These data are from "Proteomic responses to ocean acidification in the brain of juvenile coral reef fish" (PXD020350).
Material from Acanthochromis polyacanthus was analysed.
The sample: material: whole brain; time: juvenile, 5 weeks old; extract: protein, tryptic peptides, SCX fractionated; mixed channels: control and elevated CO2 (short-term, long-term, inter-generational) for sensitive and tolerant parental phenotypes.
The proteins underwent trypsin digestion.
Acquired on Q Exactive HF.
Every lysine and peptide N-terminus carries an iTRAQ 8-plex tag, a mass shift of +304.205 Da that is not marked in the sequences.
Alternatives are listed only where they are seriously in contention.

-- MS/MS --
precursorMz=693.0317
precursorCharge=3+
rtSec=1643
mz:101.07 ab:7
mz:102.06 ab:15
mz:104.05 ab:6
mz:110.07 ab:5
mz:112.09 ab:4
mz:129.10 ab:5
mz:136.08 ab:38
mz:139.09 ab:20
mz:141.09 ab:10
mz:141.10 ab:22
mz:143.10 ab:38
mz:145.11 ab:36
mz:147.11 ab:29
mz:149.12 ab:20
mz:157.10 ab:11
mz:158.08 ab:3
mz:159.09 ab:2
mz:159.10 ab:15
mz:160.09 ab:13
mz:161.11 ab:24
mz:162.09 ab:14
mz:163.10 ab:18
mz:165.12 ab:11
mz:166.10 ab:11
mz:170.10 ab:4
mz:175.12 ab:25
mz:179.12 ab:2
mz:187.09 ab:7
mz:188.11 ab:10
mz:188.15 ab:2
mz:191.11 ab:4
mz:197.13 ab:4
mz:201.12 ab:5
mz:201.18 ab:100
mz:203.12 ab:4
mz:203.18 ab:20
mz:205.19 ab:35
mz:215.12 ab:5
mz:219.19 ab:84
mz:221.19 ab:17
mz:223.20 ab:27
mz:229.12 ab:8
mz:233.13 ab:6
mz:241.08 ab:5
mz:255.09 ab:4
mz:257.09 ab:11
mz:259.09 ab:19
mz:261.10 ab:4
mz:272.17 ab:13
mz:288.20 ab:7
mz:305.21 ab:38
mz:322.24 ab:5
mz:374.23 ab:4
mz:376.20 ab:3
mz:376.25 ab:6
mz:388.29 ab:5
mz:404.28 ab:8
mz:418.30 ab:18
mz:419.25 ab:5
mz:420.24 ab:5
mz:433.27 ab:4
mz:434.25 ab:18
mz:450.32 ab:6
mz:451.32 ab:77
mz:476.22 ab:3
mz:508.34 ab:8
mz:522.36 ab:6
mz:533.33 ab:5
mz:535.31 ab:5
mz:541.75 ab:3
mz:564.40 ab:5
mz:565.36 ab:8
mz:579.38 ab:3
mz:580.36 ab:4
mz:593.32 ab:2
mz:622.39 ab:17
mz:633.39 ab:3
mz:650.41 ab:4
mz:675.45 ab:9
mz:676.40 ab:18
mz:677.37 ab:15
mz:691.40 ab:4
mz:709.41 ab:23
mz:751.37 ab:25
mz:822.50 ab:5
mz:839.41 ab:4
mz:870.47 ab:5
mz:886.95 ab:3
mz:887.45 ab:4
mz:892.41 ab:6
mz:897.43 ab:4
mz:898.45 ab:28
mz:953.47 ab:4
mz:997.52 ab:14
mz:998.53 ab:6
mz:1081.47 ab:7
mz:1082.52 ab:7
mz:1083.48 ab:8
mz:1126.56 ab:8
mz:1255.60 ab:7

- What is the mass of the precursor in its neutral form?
  (m/z − 1.00728) × 3 = 2076.073 Da.

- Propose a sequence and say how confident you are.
  ETSEFVEEISGNK
Reliability: firm, 99%

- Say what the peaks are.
  Imm-E 102.06; cleaved tag 305.21; b1 434.25; y1 451.32; b2 535.31; y2 565.36; y3 622.39; y4-H2O 691.40; y4 709.41; b4 751.37; y5 822.50; b5 898.45; b6 997.52; b7 1126.56; b8 1255.60

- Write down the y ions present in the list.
  y1, y2, y3, y4 and y5.

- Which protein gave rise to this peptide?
  Mitofusin 1b (A0A3Q1FHS9), residues 43 to 55; the same sequence is also encoded elsewhere (other genes: 1).